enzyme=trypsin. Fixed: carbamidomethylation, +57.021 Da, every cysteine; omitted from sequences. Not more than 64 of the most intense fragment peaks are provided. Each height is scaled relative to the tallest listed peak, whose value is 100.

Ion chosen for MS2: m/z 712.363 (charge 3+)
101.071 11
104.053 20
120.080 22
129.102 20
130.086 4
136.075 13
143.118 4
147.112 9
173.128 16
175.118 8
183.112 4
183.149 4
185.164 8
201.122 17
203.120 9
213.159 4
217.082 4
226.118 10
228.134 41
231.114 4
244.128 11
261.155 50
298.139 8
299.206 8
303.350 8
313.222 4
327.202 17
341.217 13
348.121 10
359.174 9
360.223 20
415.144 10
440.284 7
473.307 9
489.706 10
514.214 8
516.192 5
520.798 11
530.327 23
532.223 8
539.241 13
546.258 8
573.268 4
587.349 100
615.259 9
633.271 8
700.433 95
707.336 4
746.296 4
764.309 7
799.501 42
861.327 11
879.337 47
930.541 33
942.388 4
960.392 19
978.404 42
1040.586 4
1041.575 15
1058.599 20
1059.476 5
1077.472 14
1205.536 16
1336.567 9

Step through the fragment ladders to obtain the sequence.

A precursor at m/z 712.363 with charge 3+ means a neutral mass of 2134.067 Da.

y ions read from the C-terminal end; the starting point is water plus a proton (19.018):
y1 147.112: +128.094 = K
y2 261.155: +114.043 = N
y3 360.223: +99.068 = V
y4 473.307: +113.084 = L/I
y5 530.327: +57.020 = G
y6 587.349: +57.022 = G
y7 700.433: +113.084 = L/I
y8 799.501: +99.068 = V
y9 930.541: +131.040 = M
y10 1058.599: +128.058 = Q
From the last y ion to the intact peptide (MH+): 1076.48 = residues left unassigned

Starting from a proton (1.007), the b series reads from the N-terminus:
b2 201.122: +200.115 = a gap that may be L/I + S, or T + V (this step gives no order)
b 532.223: +331.101 = residues left unassigned
b 633.271: +101.048 = T
b 764.309: +131.038 = M
b 879.337: +115.028 = D
b 978.404: +99.067 = V
b 1077.472: +99.068 = V
b 1205.536: +128.064 = Q
b 1336.567: +131.031 = M

These steps get as far as <gap 200.115><gap 331.101>TMDVVQMVLGGLVNK, leaving the gaps open. Leu and Ile weigh the same, so both are written L.

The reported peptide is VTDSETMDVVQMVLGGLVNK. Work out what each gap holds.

- VT: calculated 200.116, observed 200.115
- DSE: calculated 331.102, observed 331.101
Whole peptide: calculated 2134.065 Da, measured 2134.067.

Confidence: 99%
Fragment assignments: 147.112 y1, 261.155 y2, 360.223 y3, 473.307 y4, 530.327 y5, 587.349 y6, 700.433 y7, 799.501 y8, 930.541 y9, 1058.599 y10, 201.122 b2, 532.223 b5, 633.271 b6, 764.309 b7, 879.337 b8, 978.404 b9, 1077.472 b10, 1205.536 b11, 1336.567 b12, 129.102 y1-18, 130.086 y1-17, 244.128 y2-17, 1041.575 y10-17, 183.112 b2-18, 298.139 b3-18, 514.214 b5-18, 615.259 b6-18, 746.296 b7-18, 861.327 b8-18, 960.392 b9-18, 173.128 a2, 185.164 VL-28 internal, 203.120 MV-28 internal, 213.159 VL internal, 217.082 TD internal, 228.134 VQ internal, 231.114 MV internal, 327.202 VVQ internal, 341.217 LGGL internal, 348.121 TMD internal, 359.174 VQM internal, 101.071 immonium Q, 104.053 immonium M